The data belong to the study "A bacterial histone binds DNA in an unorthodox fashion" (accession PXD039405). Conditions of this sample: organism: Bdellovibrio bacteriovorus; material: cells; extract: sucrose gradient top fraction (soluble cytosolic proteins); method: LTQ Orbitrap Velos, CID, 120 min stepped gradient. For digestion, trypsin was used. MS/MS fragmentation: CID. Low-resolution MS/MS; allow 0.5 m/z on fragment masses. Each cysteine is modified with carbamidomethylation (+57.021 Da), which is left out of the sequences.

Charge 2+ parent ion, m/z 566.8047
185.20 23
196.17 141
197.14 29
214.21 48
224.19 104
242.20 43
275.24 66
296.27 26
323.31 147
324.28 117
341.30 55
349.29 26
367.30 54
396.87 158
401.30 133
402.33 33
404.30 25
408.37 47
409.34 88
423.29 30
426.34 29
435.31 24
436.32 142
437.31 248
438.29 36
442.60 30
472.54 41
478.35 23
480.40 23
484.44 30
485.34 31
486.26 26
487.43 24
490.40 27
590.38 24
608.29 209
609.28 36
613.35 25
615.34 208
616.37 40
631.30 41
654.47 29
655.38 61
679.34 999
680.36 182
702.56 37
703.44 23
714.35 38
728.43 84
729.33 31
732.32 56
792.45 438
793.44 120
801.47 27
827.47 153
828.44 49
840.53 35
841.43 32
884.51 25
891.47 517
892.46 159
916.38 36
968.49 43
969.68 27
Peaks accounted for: 275.24 (y3 +GAK), 404.30 (y4 +E), 608.29 (y6 +M(+15.99)G), 679.34 (y7 +A), 792.45 (y8 +I), 396.87 (y8²⁺), 891.47 (y9 +V), 242.20 (b2 +QI), 341.30 (b3 +V), 590.38 (y6-H2O), 224.19 (b2-H2O), 323.31 (b3-H2O), 436.32 (b4-H2O), 437.31 (b4-NH3), 654.47 (b6-H2O), 655.38 (b6-NH3), 840.53 (b8-H2O), 968.49 (b10-H2O), 214.21 (a2), 426.34 (a4), 438.29 (b4-NH3 isotope), 609.28 (y6 isotope), 680.36 (y7 isotope), 793.44 (y8 isotope), 892.46 (y9 isotope), 969.68 (b10-H2O isotope)
Plausible peptides:
#1 QIVIAM(+15.99)GEGAK, probability 99%
Mods: oxidation on M6
Chemical formula: C48H85N13O16S
Monoisotopic mass: 1131.5958 Da
Precursor mass error: -0.8 ppm
Backbone bonds with an ion: 6 of 10
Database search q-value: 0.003
Order not fixed by the main ion series: Q1-I2, M6-G7, G9-K11